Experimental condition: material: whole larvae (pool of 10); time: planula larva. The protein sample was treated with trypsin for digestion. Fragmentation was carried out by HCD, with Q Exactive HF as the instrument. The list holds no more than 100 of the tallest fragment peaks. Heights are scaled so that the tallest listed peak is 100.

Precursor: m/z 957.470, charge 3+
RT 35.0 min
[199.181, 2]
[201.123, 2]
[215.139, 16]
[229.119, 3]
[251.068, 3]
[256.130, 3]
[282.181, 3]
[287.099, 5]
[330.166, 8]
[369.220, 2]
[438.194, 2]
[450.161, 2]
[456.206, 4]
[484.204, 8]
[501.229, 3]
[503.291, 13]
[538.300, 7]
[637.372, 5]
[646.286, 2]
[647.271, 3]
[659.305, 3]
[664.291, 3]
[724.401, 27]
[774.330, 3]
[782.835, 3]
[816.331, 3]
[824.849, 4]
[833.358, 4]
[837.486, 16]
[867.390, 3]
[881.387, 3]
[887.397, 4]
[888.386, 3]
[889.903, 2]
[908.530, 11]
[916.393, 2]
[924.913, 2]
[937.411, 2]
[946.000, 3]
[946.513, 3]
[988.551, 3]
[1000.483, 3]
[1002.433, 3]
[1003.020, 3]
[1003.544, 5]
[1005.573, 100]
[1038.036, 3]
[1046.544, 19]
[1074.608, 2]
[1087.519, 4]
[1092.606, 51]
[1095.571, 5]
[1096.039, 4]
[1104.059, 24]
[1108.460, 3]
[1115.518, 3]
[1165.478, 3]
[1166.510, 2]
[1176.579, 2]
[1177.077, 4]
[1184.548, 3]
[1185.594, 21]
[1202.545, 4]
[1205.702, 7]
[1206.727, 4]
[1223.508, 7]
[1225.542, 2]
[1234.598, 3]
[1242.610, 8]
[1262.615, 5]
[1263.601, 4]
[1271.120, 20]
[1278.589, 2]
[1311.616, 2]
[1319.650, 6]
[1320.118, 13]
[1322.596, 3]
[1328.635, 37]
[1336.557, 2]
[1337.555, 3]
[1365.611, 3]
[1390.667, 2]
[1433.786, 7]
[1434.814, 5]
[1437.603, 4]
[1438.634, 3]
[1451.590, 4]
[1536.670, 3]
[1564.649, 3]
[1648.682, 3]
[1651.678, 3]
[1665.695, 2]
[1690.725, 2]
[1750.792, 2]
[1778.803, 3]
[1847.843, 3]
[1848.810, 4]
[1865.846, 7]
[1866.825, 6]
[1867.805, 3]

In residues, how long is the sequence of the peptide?
26 residues in total.

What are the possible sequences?
TLDGNYDSNSRVDNNLSPAISVSYLR - near certain, 99%

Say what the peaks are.
201.123 is internal LS, 215.139 is b(2), 229.119 is internal LD, 256.130 is internal SPA, 282.181 is internal PAI, 287.099 is internal DGN, 330.166 is b(3), 450.161 is internal DGNY, 484.204 is b(5)-NH3, 501.229 is b(5), 503.291 is y(9)++, 538.300 is y(4), 637.372 is y(5), 646.286 is b(6)-H2O, 647.271 is b(6)-NH3, 664.291 is b(6), 724.401 is y(6), 824.849 is b(15)-NH3++, 833.358 is b(15)++, 837.486 is y(7), 881.387 is b(16)-NH3++, 889.903 is b(16)++, 908.530 is y(8), 924.913 is b(17)-NH3++, 946.000 is y(17)++, 988.551 is y(9)-NH3, 1003.020 is y(18)++, 1005.573 is y(9), 1038.036 is y(19)-NH3++, 1046.544 is y(19)++, 1074.608 is y(10)-H2O, 1092.606 is y(10), 1104.059 is y(20)++, 1176.579 is y(21)-H2O++, 1177.077 is y(21)-NH3++, 1185.594 is y(21)++, 1205.702 is y(11), 1223.508 is b(11), 1242.610 is y(22)++, 1262.615 is y(23)-NH3++, 1271.120 is y(23)++, 1319.650 is y(24)-H2O++, 1320.118 is y(24)-NH3++, 1322.596 is b(12), 1328.635 is y(24)++, 1433.786 is y(13), 1437.603 is b(13), 1648.682 is b(15)-NH3, 1665.695 is b(15), 1750.792 is a(16), 1778.803 is b(16), 1847.843 is b(17)-H2O, 1848.810 is b(17)-NH3, 1865.846 is b(17)

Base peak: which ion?
Peak at m/z 1005.573, assigned y(9): the last 9 residues (PAISVSYLR), charge 1+.